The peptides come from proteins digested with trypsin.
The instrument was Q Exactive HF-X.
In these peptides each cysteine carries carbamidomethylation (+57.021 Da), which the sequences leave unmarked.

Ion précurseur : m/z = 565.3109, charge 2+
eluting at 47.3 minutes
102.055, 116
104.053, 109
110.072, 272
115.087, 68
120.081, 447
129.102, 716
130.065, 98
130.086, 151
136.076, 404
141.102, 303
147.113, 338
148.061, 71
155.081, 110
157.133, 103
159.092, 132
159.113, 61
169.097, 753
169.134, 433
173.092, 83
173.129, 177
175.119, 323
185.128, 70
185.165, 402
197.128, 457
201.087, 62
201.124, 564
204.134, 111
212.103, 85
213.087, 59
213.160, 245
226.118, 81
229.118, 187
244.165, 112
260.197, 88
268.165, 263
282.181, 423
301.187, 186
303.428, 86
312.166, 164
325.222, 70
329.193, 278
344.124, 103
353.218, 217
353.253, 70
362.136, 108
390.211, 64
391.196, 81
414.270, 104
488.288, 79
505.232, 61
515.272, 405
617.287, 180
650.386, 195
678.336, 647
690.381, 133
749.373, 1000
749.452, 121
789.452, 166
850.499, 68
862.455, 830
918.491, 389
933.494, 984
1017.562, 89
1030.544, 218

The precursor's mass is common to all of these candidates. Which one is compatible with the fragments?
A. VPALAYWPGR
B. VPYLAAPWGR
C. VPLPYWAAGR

VPALAYWPGR (A). Tally of matched b and y ions: 10 for A, 5 for B and 4 for C.

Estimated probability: 0.99
Annotation: 136.076 = imm Y, 141.102 = int PA-CO, 155.081 = int PG, 157.133 = int AL-CO, 159.092 = imm W, 169.097 = int PA, 169.134 = a2+, 175.119 = y1+, 185.128 = int AL, 197.128 = b2+, 268.165 = b3+, 282.181 = int PAL, 312.166 = y3-NH3+, 329.193 = y3+, 353.218 = int PALA, 515.272 = y4+, 678.336 = y5+, 749.373 = y6+, 862.455 = y7+, 933.494 = y8+, 1030.544 = y9+